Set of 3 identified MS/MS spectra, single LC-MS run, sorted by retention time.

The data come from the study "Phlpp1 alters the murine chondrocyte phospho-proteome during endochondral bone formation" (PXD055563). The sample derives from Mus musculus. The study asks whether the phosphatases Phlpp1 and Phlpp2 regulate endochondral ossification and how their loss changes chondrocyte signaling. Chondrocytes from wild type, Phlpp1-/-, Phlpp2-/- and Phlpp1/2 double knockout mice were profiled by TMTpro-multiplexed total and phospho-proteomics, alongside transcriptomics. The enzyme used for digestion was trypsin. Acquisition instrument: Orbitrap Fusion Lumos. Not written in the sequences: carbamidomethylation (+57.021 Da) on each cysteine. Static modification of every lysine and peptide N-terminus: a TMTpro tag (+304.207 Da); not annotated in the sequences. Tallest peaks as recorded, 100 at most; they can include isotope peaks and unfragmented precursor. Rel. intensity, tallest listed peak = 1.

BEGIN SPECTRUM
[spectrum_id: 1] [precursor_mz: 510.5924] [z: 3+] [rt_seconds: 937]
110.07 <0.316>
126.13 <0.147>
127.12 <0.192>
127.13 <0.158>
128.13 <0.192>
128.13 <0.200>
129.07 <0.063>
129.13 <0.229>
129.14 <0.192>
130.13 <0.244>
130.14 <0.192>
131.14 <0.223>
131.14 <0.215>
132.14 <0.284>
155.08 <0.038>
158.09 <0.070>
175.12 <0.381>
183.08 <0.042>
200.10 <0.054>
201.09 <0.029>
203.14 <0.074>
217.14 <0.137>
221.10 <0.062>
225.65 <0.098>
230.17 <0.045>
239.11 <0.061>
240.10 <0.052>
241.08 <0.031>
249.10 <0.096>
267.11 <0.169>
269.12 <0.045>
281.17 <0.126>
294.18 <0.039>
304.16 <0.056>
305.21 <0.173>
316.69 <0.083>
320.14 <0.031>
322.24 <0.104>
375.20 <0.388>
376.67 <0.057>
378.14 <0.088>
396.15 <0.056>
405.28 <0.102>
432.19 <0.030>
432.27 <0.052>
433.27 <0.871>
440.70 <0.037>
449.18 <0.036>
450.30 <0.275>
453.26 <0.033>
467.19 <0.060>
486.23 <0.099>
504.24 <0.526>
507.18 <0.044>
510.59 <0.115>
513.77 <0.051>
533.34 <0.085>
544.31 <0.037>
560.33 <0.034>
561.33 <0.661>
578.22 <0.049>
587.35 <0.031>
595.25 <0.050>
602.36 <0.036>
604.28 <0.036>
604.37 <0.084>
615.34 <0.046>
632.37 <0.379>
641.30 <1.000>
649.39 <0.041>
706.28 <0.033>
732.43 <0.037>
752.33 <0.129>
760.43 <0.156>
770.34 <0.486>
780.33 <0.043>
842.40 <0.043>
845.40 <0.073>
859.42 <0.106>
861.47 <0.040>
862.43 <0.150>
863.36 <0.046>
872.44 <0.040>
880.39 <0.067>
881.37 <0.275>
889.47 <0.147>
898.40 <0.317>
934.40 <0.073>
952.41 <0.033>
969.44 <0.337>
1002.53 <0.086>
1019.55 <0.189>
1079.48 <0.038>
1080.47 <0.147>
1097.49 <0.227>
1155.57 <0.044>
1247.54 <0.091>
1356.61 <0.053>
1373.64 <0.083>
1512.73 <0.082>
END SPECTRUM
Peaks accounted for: 175.12: y1, 304.16: y2, 375.20: y3, 504.24: y4, 641.30: y5, 770.34: y6, 898.40: y7, 969.44: y8, 1097.49: y9, 433.27: b1, 561.33: b2, 632.37: b3, 760.43: b4, 889.47: b5, 513.77: b6(2+), 1155.57: b7, 158.09: y1-NH3, 486.23: y4-H2O, 752.33: y6-H2O, 376.67: y6-H2O(2+), 880.39: y7-H2O, 881.37: y7-NH3, 440.70: y7-H2O(2+), 952.41: y8-NH3, 1079.48: y9-H2O, 1080.47: y9-NH3, 544.31: b2-NH3, 615.34: b3-NH3, 872.44: b5-NH3, 405.28: a1, 533.34: a2, 604.37: a3, 732.43: a4, 861.47: a5, 510.59: prec(3+), 183.08: EA-H2O internal, 200.10: QA internal, 201.09: EA internal, 239.11: EH-CO internal, 249.10: EH-H2O internal, 267.11: EH internal, 378.14: EHE-H2O internal, 396.15: EHE internal, 467.19: EHEA internal, 110.07: Imm-H, 305.21: intact tag, 126.13: reporter, 127.12: reporter, 127.13: reporter, 128.13: reporter, 128.13: reporter, 129.13: reporter, 129.14: reporter, 130.13: reporter, 130.14: reporter, 131.14: reporter, 131.14: reporter, 132.14: reporter
Leading candidate: QQAQEHEAER
Confidence in the match: confident
Modified residues: only the fixed ones; Calculated mass: 1528.7555 Da; Share of listed intensity explained: 79%; Backbone bonds with an ion: 9 of 9; Source protein: Rab GTPase-binding effector protein 2 (Rabep2, Q91WG2); Species: Mus musculus; Observed mass: 1528.755 Da

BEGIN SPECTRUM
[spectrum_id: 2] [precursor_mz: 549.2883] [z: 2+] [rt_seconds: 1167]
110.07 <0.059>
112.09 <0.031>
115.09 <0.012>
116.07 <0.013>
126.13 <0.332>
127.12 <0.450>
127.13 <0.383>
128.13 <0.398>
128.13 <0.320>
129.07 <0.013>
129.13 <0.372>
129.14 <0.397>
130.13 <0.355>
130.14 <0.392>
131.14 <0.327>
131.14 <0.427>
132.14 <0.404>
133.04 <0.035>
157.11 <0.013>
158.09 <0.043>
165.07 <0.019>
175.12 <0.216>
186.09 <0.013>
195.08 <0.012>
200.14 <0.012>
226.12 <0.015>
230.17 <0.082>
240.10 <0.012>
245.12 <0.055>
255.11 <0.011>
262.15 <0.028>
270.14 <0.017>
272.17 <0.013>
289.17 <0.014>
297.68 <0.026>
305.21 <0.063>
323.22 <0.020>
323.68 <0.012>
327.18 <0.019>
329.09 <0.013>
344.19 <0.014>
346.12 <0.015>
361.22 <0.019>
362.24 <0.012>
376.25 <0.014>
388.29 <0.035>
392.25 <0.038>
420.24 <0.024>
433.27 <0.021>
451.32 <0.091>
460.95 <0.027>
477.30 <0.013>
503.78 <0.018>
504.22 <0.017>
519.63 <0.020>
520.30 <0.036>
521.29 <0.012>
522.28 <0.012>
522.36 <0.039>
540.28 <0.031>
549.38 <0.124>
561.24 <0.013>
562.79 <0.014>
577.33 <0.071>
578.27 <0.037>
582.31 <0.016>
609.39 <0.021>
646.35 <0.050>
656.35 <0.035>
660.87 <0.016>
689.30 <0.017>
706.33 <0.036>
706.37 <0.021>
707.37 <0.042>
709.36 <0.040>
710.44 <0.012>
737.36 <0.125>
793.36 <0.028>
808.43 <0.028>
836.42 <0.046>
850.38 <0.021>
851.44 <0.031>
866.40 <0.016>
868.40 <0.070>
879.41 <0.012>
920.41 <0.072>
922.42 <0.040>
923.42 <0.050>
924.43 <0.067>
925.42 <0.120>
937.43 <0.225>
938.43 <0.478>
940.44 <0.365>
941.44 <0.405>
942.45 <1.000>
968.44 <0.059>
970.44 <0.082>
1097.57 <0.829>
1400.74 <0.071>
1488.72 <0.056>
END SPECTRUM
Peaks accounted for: 175.12: y1, 262.15: y2, 361.22: y3, 578.27: y5, 706.33: y6, 392.25: b1, 520.30: b2, 577.33: b3, 737.36: b4, 836.42: b5, 157.11: y1-H2O, 158.09: y1-NH3, 245.12: y2-NH3, 344.19: y3-NH3, 504.22: y4-NH3, 561.24: y5-NH3, 689.30: y6-NH3, 709.36: a4, 808.43: a5, 540.28: prec-H2O(2+), 1097.57: prec, 112.09: Imm-R-NH3, 133.04: Imm-C(cam), 305.21: intact tag, 126.13: reporter, 127.12: reporter, 127.13: reporter, 128.13: reporter, 128.13: reporter, 129.13: reporter, 129.14: reporter, 130.13: reporter, 130.14: reporter, 131.14: reporter, 131.14: reporter, 132.14: reporter
Leading candidate: SQGCVSR
Confidence in the match: fairly confident
Modified residues: only the fixed ones; Calculated mass: 1096.5620 Da; Share of listed intensity explained: 60%; Backbone bonds with an ion: 6 of 6; Observed mass: 1096.562 Da

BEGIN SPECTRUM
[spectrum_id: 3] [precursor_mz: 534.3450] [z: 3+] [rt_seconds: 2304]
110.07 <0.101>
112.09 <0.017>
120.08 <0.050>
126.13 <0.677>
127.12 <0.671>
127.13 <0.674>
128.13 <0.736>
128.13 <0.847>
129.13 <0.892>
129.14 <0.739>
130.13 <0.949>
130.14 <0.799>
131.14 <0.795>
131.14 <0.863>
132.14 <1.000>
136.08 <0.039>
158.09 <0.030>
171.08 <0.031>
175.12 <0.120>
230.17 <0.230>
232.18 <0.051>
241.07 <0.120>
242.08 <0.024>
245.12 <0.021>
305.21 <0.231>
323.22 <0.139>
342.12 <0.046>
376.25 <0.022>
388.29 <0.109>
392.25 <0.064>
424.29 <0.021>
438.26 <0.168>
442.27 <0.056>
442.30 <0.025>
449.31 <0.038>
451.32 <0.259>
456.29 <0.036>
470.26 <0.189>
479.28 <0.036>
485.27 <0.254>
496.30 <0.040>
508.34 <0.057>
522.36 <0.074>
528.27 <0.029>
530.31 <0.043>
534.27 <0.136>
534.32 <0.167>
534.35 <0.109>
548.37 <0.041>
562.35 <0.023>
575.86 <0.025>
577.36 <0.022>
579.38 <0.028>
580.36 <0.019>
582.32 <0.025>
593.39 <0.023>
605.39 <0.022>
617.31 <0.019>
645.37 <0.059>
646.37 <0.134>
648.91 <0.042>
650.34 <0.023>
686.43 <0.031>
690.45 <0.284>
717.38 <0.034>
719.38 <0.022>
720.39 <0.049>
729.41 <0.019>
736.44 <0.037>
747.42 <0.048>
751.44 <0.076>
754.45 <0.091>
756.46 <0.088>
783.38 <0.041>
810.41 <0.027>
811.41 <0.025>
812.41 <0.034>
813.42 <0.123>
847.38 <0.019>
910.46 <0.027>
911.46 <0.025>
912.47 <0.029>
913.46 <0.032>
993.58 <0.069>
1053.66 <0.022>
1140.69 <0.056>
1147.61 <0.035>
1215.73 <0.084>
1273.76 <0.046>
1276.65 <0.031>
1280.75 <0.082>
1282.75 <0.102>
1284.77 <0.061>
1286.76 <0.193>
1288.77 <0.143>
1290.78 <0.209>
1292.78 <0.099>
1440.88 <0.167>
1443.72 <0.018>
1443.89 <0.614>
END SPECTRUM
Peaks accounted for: 451.32: y1, 522.36: y2, 593.39: y3, 690.45: y4, 605.39: y6(2+), 392.25: b1, 479.28: b2, 456.29: b3(2+), 575.86: b6(2+), 496.30: b4-NH3(2+), 534.35: prec(3+), 305.21: intact tag, 126.13: reporter, 127.12: reporter, 127.13: reporter, 128.13: reporter, 128.13: reporter, 129.13: reporter, 129.14: reporter, 130.13: reporter, 130.14: reporter, 131.14: reporter, 131.14: reporter, 132.14: reporter
Leading candidate: SSKPAAK
Confidence in the match: fairly confident
Modified residues: only the fixed ones; Calculated mass: 1600.0130 Da; Share of listed intensity explained: 66%; Backbone bonds with an ion: 6 of 6; Source protein: Activity-dependent neuroprotector homeobox protein (Adnp, Q9Z103); Species: Mus musculus; Observed mass: 1600.013 Da